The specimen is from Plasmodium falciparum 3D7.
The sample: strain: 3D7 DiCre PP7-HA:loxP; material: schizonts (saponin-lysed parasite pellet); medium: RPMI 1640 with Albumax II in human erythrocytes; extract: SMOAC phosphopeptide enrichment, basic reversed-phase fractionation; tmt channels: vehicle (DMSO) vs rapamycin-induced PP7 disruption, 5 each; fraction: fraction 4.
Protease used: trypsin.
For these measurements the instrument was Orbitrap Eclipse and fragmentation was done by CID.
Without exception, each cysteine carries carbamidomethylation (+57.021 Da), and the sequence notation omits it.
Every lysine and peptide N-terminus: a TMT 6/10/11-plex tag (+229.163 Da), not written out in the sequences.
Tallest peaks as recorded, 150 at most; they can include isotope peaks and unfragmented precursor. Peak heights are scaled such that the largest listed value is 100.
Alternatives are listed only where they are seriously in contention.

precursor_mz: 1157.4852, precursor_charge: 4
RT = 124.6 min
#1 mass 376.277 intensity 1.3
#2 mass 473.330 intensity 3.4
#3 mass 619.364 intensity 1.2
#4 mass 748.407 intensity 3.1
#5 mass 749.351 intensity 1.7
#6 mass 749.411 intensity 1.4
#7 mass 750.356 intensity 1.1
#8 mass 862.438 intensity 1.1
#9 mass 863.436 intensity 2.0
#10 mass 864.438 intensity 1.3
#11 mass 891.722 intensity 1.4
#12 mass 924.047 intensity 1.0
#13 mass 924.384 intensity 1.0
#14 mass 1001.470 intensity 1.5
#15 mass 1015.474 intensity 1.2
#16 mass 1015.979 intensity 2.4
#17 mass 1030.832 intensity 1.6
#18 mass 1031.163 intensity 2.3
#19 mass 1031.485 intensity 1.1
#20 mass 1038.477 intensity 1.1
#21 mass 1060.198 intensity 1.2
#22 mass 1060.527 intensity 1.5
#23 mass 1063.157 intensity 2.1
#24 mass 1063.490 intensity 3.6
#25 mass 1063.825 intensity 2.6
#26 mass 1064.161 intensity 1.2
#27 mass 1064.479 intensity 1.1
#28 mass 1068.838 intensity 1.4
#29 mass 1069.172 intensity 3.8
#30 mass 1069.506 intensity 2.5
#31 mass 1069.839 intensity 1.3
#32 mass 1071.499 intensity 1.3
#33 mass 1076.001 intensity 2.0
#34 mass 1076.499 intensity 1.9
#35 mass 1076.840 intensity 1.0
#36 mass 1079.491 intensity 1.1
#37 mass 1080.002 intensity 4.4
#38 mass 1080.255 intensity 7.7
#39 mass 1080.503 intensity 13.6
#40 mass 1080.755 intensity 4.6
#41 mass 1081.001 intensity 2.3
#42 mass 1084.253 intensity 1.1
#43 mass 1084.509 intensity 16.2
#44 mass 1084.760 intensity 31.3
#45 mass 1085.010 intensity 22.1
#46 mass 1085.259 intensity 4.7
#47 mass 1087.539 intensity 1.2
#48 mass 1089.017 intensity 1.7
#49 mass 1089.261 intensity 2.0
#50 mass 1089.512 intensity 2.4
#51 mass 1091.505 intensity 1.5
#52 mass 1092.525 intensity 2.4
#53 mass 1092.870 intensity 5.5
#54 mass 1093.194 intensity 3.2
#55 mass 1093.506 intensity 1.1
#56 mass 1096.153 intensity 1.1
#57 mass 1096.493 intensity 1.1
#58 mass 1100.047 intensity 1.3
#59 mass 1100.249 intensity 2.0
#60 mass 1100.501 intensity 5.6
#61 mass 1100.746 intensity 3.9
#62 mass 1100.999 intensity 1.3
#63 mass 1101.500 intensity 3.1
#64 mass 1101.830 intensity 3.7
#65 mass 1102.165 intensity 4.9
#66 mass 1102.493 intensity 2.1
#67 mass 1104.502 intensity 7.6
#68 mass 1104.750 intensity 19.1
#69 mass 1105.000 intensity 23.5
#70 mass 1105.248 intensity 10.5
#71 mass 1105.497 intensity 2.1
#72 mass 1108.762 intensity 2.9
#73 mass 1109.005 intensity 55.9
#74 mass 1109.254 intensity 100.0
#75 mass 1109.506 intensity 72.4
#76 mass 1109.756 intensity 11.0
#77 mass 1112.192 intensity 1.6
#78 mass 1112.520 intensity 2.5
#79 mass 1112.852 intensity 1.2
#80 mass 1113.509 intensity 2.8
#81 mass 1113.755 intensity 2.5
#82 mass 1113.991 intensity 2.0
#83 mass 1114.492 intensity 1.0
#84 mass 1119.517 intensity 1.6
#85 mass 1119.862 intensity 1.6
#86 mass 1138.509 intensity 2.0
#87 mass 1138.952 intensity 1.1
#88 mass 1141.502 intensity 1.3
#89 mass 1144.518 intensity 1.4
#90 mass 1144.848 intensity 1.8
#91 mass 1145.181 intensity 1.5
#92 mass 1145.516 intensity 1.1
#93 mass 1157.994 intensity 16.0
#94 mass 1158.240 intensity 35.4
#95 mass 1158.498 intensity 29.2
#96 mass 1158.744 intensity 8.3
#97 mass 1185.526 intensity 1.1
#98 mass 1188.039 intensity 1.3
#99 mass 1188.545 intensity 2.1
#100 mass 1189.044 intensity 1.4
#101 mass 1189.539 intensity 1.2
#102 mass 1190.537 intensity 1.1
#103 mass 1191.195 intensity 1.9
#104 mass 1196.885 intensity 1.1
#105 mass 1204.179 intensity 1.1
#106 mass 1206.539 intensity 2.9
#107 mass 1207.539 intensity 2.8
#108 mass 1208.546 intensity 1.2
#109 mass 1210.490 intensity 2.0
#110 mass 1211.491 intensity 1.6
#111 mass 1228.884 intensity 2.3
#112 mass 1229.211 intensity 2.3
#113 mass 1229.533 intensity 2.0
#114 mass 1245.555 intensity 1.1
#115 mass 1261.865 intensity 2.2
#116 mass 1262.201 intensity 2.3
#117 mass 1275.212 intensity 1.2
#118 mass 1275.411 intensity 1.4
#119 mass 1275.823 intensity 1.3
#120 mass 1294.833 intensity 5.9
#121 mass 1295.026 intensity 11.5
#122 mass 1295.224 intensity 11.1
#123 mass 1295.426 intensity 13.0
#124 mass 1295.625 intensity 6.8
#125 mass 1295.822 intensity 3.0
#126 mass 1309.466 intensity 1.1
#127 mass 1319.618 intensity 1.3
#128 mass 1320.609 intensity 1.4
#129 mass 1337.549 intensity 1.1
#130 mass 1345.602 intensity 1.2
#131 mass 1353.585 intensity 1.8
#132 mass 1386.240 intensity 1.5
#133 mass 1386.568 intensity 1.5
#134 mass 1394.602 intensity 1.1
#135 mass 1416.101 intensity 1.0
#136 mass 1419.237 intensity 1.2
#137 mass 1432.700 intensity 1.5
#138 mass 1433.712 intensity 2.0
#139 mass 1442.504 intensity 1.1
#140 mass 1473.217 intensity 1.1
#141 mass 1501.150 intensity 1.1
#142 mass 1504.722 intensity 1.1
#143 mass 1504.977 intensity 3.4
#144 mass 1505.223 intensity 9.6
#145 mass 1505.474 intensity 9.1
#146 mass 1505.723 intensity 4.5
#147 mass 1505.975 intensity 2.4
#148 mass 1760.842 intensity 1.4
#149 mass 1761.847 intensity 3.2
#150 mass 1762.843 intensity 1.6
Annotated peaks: 376.277 is y1; 619.364 is y3; 748.407 is y4; 863.436 is y5; 749.351 is b5; 862.438 is b6; 1091.505 is b8; 1206.539 is b9; 1319.618 is b10; 1432.700 is b11; 1760.842 is b14; 1079.491 is b17(2+); 1144.518 is b18-NH3(2+); 749.411 is y4+i; 750.356 is b5+i; 864.438 is y5+i; 1207.539 is b9+i; 1208.546 is b9+2i; 1433.712 is b11+i
Suggested sequence: SETSDINDDLINVDMHEFS[Phospho]NNEKDES[Phospho]S[Phospho]DENEK, moderate, 75%
Observed mass: 4625.912 Da